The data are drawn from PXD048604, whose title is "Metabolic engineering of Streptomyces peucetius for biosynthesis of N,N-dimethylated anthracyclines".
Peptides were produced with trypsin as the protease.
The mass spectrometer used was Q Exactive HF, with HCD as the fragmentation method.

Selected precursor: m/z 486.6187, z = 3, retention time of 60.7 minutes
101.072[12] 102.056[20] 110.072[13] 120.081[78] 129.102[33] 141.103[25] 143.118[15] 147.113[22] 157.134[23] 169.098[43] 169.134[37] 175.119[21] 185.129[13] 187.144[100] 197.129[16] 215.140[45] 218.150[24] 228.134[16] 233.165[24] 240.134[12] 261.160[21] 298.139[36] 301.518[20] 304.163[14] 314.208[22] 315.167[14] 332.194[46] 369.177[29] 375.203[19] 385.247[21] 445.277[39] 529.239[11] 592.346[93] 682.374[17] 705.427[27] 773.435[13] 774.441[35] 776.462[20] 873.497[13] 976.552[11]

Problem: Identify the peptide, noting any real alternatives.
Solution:
1. TLVAPAEAIFLNAK: high, 99%

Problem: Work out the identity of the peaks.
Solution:
mz,ion
147.113,y1
218.150,y2
332.194,y3
445.277,y4
592.346,y5
705.427,y6
776.462,y7
976.552,y9
215.140,b2
314.208,b3
385.247,b4
682.374,b7
129.102,y1-H2O
315.167,y3-NH3
197.129,b2-H2O
187.144,a2
141.103,int AP-CO
157.134,int AI-CO
169.098,int AP
185.129,int AI
228.134,int LN
233.165,int IF-CO
240.134,int APA
261.160,int IF
298.139,int PAE
369.177,int APAE
375.203,int FLN
102.056,Imm-E
120.081,Imm-F

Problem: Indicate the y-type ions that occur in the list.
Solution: y1, y2, y3, y4, y5, y6, y7 and y9.

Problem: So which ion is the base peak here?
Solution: The ion a2 accounts for m/z 187.144: the first 2 residues (TL), charge 1+, minus CO.